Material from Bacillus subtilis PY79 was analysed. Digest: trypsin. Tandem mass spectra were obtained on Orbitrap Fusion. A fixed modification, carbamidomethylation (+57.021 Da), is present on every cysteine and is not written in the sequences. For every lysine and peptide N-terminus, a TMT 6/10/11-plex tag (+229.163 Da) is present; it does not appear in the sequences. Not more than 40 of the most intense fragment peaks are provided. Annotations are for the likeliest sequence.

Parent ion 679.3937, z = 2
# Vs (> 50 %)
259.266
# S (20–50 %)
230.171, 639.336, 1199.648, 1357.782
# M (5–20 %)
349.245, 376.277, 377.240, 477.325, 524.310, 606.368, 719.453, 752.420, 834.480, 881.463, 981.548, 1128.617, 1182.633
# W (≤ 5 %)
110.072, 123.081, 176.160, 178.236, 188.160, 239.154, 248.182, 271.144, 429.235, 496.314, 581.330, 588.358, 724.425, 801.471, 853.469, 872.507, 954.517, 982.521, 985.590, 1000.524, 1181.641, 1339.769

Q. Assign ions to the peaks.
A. {"precursor+": 1357.782, "b3+": 639.336, "cleaved tag": 230.171, "y4+": 719.453, "b5+": 881.463, "y2+": 477.325, "b1+": 377.240, "y1+": 376.277, "y3+": 606.368, "y6+": 981.548, "a1+": 349.245, "b4+": 752.420, "y5+": 834.480, "b2+": 524.310, "a5+": 853.469, "a2+": 496.314, "a4+": 724.425, "y3-H2O+": 588.358}

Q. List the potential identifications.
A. FFDIETK
Posterior probability: 99%

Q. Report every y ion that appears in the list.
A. y1, y2, y3, y4, y5 and y6.

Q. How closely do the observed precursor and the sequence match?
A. The theoretical m/z is 679.3920, which gives an error of +2.5 ppm.

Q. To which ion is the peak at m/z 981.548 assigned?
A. m/z: 981.548 | Ion: y6+ | Description: the last 6 residues (FDIETK), charge 1+